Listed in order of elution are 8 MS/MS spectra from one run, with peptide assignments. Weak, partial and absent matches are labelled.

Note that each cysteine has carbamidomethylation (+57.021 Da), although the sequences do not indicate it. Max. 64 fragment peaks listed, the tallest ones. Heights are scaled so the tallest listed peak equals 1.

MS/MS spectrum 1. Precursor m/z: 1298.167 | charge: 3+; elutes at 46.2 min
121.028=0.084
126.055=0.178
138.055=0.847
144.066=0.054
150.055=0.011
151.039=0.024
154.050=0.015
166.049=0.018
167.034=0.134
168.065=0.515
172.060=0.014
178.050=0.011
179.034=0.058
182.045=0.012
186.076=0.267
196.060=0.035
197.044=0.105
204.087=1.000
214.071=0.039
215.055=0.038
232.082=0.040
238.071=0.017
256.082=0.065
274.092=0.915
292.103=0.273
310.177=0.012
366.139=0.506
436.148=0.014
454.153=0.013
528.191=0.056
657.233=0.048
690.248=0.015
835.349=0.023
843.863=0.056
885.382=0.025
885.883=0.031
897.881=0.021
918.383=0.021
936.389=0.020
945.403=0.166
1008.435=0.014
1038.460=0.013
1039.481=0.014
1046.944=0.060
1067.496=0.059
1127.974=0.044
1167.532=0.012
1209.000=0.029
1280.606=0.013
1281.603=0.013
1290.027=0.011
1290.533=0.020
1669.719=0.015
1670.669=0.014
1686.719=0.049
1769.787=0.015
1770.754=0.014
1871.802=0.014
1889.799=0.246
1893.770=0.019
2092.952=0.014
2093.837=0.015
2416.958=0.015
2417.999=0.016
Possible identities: unassigned

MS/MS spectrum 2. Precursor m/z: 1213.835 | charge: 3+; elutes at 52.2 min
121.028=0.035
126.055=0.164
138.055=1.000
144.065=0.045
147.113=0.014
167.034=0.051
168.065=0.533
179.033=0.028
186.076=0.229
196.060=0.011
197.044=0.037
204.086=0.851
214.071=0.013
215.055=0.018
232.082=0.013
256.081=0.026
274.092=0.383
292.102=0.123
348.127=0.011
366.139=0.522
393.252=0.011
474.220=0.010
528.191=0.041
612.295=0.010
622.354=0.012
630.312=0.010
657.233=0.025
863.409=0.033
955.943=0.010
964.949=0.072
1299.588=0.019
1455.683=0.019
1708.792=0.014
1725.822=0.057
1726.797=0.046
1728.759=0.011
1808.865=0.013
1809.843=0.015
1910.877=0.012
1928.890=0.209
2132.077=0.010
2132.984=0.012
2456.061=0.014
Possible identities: {"LSGTDGVCAN[Glycan:HexNAc4Hex5NeuAc1]ETQFVK": "fairly confident, 90%"}
Peak identities: y1 147.113, y3 393.252, y5 622.354, b5 474.220, b7 630.312, b7-H2O 612.295, HexNAc fragment oxonium 138.055, HexNAc fragment oxonium 144.065, HexNAc-2H2O oxonium 168.065, HexNAc-H2O oxonium 186.076, HexNAc oxonium 204.086, NeuAc-H2O oxonium 274.092, NeuAc oxonium 292.102, HexHexNAc oxonium 366.139, Hex2HexNAc oxonium 528.191, HexHexNAcNeuAc oxonium 657.233, Y0^2 863.409, Y1^2 964.949, Y0 1725.822, Y1 1928.890, Y4 2456.061

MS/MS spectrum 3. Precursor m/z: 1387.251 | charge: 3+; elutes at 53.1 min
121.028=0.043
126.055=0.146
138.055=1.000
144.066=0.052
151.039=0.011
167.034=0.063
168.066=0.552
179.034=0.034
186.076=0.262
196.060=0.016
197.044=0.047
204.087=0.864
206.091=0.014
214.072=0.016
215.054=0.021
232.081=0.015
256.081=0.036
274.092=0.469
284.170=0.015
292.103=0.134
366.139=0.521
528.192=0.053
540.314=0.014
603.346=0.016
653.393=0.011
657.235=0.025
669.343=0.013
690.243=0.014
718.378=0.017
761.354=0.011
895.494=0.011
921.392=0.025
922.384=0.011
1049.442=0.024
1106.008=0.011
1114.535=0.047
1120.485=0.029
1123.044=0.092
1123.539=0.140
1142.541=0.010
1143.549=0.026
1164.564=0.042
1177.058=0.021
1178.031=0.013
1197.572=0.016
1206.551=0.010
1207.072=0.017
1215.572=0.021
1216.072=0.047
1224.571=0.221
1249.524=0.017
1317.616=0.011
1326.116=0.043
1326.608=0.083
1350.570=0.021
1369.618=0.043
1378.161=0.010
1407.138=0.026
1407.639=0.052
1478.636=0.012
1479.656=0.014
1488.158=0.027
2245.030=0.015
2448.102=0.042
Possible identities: {"ALLNQLN[Glycan:HexNAc4Hex5NeuAc1]QTEAQCSNFEHK at M+1": "fairly confident, 90%"}
Peak identities: y2 284.170, y6 761.354, y7 921.392, y8 1049.442, y9 1120.485, y10 1249.524, y11 1350.570, y12 1478.636, b5 540.314, b6 653.393, b8 895.494, HexNAc fragment oxonium 138.055, HexNAc fragment oxonium 144.066, HexNAc-2H2O oxonium 168.066, HexNAc-H2O oxonium 186.076, HexNAc oxonium 204.087, NeuAc-H2O oxonium 274.092, NeuAc oxonium 292.103, HexHexNAc oxonium 366.139, Hex2HexNAc oxonium 528.192, HexHexNAcNeuAc oxonium 657.235, Y0^2 1123.044, Y1^2 1224.571, Y2^2 1326.116, Y3^2 1407.138, Y4^2 1488.158, Y0 2245.030, Y1 2448.102, Y0^2 iso1 1123.539, Y2^2 iso1 1326.608, Y3^2 iso1 1407.639

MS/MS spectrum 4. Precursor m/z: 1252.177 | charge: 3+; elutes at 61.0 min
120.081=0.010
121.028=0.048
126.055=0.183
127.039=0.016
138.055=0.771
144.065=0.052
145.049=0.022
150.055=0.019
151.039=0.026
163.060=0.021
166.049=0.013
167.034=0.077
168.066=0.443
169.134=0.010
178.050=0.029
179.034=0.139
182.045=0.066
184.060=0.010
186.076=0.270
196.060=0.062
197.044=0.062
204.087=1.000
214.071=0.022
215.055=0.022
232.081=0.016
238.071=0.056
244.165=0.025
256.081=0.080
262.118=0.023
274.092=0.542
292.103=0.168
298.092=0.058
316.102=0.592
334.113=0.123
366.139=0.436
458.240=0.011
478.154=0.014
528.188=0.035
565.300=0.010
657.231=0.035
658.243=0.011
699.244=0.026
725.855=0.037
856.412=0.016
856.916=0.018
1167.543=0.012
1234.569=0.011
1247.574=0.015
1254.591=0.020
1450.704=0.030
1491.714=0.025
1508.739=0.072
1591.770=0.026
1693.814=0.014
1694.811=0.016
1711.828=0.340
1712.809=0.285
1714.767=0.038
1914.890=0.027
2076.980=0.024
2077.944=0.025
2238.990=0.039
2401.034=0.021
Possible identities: {"FNPVSGEVN[Glycan:HexNAc5Hex4NeuAc2]GTYPK": "fairly confident, 90%"}
Peak identities: y2 244.165, y5 565.300, b2 262.118, b4 458.240, b12-H2O 1247.574, HexNAc fragment oxonium 138.055, HexNAc fragment oxonium 144.065, HexNAc-2H2O oxonium 168.066, HexNAc-H2O oxonium 186.076, HexNAc oxonium 204.087, NeuAc-H2O oxonium 274.092, NeuAc oxonium 292.103, HexHexNAc oxonium 366.139, Hex2HexNAc oxonium 528.188, HexHexNAcNeuAc oxonium 657.231, Y1^2 856.412, Y0 1508.739, Y1 1711.828, Y2 1914.890, Y3 2076.980, Y4 2238.990, Y5 2401.034, imm. F 120.081, Y1^2 iso1 856.916

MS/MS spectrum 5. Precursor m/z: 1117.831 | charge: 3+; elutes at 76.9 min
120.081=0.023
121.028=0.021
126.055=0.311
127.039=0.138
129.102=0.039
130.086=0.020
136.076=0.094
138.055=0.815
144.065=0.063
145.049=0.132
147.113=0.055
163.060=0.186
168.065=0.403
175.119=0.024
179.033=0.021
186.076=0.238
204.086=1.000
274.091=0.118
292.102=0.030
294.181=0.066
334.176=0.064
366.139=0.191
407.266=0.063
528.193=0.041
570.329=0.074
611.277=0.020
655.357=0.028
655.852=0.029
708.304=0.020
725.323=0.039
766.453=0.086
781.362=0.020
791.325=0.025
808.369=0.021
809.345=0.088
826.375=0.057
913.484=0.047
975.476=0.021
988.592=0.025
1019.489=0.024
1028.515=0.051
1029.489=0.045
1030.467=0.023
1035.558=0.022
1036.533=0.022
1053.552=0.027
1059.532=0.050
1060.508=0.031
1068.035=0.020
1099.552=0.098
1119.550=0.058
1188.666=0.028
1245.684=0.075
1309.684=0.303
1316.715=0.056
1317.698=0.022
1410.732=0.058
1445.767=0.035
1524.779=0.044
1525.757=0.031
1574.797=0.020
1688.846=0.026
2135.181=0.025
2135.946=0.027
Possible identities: no peptide assigned

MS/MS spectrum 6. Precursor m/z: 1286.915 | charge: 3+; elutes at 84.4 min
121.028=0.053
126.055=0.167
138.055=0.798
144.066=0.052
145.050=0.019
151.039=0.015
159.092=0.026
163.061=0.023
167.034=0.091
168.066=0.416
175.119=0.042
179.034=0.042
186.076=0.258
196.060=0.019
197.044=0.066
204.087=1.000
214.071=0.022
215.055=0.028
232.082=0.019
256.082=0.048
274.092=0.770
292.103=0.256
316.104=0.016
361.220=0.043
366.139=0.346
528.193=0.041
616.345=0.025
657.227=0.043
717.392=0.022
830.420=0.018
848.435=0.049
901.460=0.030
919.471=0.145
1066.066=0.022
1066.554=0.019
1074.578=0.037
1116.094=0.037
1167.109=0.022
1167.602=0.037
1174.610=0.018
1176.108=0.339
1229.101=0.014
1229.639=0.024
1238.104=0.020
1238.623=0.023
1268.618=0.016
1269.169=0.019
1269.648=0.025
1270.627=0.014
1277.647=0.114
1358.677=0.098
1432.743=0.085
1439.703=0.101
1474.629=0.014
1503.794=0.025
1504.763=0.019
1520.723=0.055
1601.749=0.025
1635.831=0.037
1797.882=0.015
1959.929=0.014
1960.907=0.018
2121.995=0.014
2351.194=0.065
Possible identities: no reliable match

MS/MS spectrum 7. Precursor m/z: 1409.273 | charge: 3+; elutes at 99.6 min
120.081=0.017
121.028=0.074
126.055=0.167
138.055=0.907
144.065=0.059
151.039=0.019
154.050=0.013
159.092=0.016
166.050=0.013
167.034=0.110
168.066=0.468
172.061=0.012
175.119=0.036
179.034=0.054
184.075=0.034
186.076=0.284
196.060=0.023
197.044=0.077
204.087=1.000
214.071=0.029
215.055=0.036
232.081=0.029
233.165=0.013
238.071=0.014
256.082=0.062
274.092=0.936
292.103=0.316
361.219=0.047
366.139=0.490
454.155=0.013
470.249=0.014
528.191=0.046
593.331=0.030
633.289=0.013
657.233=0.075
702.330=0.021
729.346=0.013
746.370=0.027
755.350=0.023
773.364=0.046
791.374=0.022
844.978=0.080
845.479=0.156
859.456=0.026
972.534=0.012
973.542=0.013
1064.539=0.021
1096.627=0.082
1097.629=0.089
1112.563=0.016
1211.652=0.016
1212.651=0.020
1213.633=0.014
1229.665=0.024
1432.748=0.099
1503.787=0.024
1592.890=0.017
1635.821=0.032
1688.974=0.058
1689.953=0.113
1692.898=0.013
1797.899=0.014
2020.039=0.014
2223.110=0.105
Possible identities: no peptide assigned

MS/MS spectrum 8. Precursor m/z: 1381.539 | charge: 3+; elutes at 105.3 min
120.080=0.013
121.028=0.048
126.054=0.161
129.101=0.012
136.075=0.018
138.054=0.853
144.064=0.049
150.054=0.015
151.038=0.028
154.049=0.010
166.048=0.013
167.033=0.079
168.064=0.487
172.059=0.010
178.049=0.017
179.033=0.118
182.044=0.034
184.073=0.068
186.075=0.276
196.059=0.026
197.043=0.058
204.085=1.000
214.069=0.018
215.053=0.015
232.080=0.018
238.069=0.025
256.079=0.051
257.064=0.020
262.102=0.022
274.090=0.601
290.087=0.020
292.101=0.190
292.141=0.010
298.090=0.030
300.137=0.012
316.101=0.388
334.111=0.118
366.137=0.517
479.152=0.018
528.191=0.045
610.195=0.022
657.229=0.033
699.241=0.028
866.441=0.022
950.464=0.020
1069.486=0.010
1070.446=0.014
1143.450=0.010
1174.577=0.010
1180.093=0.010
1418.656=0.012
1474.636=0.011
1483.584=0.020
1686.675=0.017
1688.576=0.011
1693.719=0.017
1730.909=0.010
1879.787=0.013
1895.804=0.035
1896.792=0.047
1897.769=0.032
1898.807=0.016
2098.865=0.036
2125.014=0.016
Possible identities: {"MAPLPEN[Glycan:HexNAc5Hex4NeuAc2]ITSTMMGCQD at M+1": "fairly confident, 90%"}
Peak identities: y2 262.102, y4 479.152, y5 610.195, y10 1143.450, y13 1483.584, y15 1693.719, b3 300.137, b8 866.441, b9-NH3 950.464, HexNAc fragment oxonium 138.054, HexNAc fragment oxonium 144.064, HexNAc-2H2O oxonium 168.064, HexNAc-H2O oxonium 186.075, HexNAc oxonium 204.085, NeuAc-H2O oxonium 274.090, NeuAc oxonium 292.101, HexHexNAc oxonium 366.137, Hex2HexNAc oxonium 528.191, HexHexNAcNeuAc oxonium 657.229, Y0 1895.804, Y1 2098.865, Y0 iso1 1896.792

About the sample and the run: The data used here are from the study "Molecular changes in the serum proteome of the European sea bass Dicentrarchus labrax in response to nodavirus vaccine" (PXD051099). This sample is of Dicentrarchus labrax origin. Conditions of this sample: material: blood serum. Protease used: trypsin. Instrument of acquisition: Orbitrap Exploris 480.